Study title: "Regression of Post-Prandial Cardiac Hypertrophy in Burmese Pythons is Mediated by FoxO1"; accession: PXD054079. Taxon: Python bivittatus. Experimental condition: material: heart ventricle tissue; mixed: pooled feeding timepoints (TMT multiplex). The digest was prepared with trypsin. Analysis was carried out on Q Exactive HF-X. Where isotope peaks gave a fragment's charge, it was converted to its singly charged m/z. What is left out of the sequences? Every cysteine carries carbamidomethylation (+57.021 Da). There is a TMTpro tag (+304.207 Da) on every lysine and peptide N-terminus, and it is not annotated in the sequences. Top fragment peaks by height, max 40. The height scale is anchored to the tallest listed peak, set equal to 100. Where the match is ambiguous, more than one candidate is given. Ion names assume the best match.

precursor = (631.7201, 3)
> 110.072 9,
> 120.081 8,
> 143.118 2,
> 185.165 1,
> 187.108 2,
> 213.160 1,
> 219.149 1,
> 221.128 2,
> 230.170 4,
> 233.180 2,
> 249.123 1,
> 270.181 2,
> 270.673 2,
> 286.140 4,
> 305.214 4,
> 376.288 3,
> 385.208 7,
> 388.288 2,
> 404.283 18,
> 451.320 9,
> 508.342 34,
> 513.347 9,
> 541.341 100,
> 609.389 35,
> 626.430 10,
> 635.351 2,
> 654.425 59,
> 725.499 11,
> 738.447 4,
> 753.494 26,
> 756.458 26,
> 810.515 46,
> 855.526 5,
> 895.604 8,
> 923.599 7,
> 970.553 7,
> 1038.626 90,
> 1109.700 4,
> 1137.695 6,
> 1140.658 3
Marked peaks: [(451.320, "y1 +K"), (508.342, "y2 +G"), (609.389, "y3 +T"), (756.458, "y4 +F"), (855.526, "y5 +V"), (970.553, "y6 +D"), (1140.658, "y8 +GI"), (404.283, "b1 +V"), (541.341, "b2 +H"), (654.425, "b3 +L"), (753.494, "b4 +V"), (810.515, "b5 +G"), (923.599, "b6 +I"), (1038.626, "b7 +D"), (1137.695, "b8 +V"), (738.447, "y4-H2O"), (376.288, "a1"), (513.347, "a2"), (626.430, "a3"), (725.499, "a4"), (895.604, "a6"), (1109.700, "a8"), (185.165, "LV-CO internal"), (213.160, "LV internal"), (221.128, "FT-CO internal"), (249.123, "FT internal"), (270.181, "LVG internal"), (286.140, "GID internal"), (385.208, "VGID internal"), (110.072, "H immonium"), (120.081, "F immonium"), (305.214, "cleaved tag")]
First choice: VHLVGIDVFTGK, 99%
Modified residues: only the fixed ones; Mass error: +0.2 ppm; Bonds covered: 11 of 11; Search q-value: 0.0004; From protein: Eukaryotic translation initiation factor 5A (EIF5A2, A0A9F5J318); Residues: 56-67; Measured neutral mass: 1892.138 Da